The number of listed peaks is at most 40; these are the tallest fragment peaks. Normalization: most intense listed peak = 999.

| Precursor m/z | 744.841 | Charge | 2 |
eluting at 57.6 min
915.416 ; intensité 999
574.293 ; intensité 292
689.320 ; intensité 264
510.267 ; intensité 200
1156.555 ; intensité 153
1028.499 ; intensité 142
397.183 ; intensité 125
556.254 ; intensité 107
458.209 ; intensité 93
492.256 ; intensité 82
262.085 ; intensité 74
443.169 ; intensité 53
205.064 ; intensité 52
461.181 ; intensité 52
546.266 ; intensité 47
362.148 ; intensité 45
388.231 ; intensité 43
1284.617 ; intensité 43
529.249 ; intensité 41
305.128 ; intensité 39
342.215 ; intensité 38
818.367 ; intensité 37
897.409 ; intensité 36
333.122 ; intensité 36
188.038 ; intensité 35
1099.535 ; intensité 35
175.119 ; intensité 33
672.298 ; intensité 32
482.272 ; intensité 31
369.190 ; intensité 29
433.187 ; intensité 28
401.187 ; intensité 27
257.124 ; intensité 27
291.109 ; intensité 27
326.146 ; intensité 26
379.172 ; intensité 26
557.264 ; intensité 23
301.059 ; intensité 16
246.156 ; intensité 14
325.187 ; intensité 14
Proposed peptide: GM(ox)GAGALPEN(deam)GEAAAR
ID confidence: 0.99
Chemical formula: C59H97N19O24S
Theoretical neutral mass: 1487.6675 Da
Intensity explained: 87%
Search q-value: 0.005
Measured neutral mass: 1487.667 Da
Marked peaks: 175.12 y1; 205.06 b2; 246.16 y2; 257.12 internal GAGA; 262.09 b3; 305.13 a4; 326.15 b5-CH4SO; 333.12 b4; 388.23 y4; 397.18 b6-CH4SO; 433.19 a6; 443.17 b6-H2O; 458.21 y9 2+; 461.18 b6; 510.27 b7-CH4SO; 556.25 b7-H2O; 557.26 y6-NH3; 574.29 y6; 672.30 y7-NH3; 689.32 y7; 818.37 y8; 897.41 y9-H2O; 915.42 y9; 1028.50 y10; 1099.54 y11; 1156.56 y12; 1284.62 y14

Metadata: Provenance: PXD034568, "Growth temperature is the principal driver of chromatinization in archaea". Sample details: organism: Methanomassiliicoccus luminyensis; strain: DSM 25720; material: cells; extract: whole cell extract; time: 10 days growth. Digestion was done with trypsin. Peptides were fragmented with HCD and the spectra were recorded on Q Exactive.